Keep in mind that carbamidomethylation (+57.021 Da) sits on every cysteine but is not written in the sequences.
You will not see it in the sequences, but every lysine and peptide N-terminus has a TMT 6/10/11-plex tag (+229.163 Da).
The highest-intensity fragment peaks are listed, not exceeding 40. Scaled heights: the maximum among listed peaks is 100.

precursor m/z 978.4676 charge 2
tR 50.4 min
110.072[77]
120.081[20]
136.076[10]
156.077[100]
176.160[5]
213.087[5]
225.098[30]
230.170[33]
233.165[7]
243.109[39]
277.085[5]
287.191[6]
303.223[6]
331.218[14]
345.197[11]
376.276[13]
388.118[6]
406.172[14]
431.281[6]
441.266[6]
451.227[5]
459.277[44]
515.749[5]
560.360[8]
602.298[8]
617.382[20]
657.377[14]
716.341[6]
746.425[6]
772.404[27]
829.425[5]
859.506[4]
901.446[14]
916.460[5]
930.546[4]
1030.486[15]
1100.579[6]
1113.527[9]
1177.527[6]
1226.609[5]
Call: TQPTDEEM[+15.9949]LFIYSH
Chance of being right: 0.99
Intensity explained: 79%; Protein: Acyl-CoA-binding protein (Dbi, P31786); Location: 18-31; Species: Mus musculus; Precursor neutral mass: 1954.921 Da
Peak assignments:
110.072[77] "imm(H)"
120.081[20] "imm(F)"
136.076[10] "imm(Y)"
156.077[100] "y1"
176.160[5] "none"
213.087[5] "none"
225.098[30] "y2-H2O"
230.170[33] "tag ion"
233.165[7] "none"
243.109[39] "y2"
277.085[5] "int. EM[+15.9949]"
287.191[6] "none"
303.223[6] "a1"
331.218[14] "b1"
345.197[11] "none"
376.276[13] "none"
388.118[6] "none"
406.172[14] "y3"
431.281[6] "a2"
441.266[6] "b2-H2O"
451.227[5] "none"
459.277[44] "b2"
515.749[5] "none"
560.360[8] "none"
602.298[8] "none"
617.382[20] "none"
657.377[14] "b4"
716.341[6] "none"
746.425[6] "none"
772.404[27] "b5"
829.425[5] "none"
859.506[4] "none"
901.446[14] "b6"
916.460[5] "none"
930.546[4] "none"
1030.486[15] "b7"
1100.579[6] "none"
1113.527[9] "b8-CH4SO"
1177.527[6] "b8"
1226.609[5] "b9-CH4SO"

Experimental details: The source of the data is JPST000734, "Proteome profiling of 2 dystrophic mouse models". The sample under study is from Mus musculus. Recorded for this sample: strain: C57BL/6 background; material: tibialis anterior muscle; health: mixed: healthy and Duchenne muscular dystrophy models; time: 16 weeks of age; multiplexed genotypes: wild type, mdx, mdx52 (3 mice each); fraction: IEF fraction 21. Protein cleavage by trypsin. Instrument used: Q Exactive. Fragmentation used: HCD.